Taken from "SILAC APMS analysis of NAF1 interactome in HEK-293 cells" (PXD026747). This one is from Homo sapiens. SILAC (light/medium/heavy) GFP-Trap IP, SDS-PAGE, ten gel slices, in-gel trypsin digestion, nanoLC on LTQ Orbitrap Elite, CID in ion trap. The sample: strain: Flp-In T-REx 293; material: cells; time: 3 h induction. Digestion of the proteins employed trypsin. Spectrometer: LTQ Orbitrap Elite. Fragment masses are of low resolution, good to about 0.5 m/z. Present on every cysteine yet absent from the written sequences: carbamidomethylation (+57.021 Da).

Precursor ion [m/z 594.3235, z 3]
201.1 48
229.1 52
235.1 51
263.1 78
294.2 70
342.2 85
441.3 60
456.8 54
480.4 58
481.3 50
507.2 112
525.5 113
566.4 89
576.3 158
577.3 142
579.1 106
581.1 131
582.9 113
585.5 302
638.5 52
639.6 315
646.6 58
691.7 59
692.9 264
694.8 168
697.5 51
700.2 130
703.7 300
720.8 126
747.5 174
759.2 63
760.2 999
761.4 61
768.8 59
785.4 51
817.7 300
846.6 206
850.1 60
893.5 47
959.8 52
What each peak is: 456.8 is y7²⁺, 525.5 is y8²⁺ +H, 639.6 is y10²⁺ +VE, 703.7 is y11²⁺ +Q, 760.2 is y12²⁺ +L, 817.7 is y13²⁺ +D, 263.1 is b2 +FD, 235.1 is a2, 581.1 is y9-H2O²⁺ or y9-NH3²⁺
Peptide call: FDLQVEHPYQFLLK(+4.03)
Est. probability: 99%
Mass error: -0.6 ppm
Intensity explained: 43%
Protein match: Cyclin-K (CCNK, O75909)
Observed mass: 1779.949 Da
Order taken from the database: V5-E6, P8-K14